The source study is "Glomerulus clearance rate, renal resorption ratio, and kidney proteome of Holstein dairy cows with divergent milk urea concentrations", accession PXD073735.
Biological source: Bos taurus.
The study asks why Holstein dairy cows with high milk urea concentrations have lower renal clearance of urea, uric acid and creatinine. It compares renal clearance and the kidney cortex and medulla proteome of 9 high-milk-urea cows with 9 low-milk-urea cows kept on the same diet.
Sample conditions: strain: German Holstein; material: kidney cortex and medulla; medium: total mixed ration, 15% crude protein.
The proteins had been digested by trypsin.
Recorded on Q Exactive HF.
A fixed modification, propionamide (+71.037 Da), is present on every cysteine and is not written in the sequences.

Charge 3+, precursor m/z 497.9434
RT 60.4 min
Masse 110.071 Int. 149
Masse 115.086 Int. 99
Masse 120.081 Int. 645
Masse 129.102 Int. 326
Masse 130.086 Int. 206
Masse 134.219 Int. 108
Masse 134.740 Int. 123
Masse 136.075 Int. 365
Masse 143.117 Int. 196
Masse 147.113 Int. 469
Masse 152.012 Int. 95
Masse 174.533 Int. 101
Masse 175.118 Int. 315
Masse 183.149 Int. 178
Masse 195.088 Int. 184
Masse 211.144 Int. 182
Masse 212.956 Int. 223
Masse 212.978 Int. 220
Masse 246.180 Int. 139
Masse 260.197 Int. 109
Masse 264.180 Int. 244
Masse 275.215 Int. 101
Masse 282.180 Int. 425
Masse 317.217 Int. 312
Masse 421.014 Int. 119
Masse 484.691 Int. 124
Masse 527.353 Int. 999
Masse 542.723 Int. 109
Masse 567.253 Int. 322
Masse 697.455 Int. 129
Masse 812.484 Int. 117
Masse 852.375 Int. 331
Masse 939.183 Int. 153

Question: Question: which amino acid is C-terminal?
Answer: Lysine, i.e. K.

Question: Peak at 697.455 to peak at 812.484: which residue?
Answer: Difference 115.029, in line with aspartate (D) (residue mass 115.027).

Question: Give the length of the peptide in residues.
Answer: Residues: 15.

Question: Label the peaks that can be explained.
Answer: imm. H = 110.071 | y1-H2O = 129.102 | y1-NH3 = 130.086 | y1 = 147.113 | int. IP-CO = 183.149 | b2 = 195.088 | int. IP = 211.144 | y2 = 246.180 | y5++ = 264.180 | int. PIA = 282.180 | y3 = 317.217 | y5 = 527.353 | b6 = 567.253 | y7 = 697.455 | y8 = 812.484 | b9 = 852.375

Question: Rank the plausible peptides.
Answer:
  GHSLGDLDGIPIAVK [0.99]

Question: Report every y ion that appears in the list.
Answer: y1, y2, y3, y5, y7 and y8.

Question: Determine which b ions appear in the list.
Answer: b2, b6 and b9.

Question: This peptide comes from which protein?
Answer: Glutamyl-tRNA(Gln) amidotransferase subunit A, mitochondrial (QRSL1, Q29RP9), residues 62 to 76.

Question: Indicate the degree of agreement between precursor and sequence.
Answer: The deviation from the calculated m/z of 497.9437 is -0.6 ppm.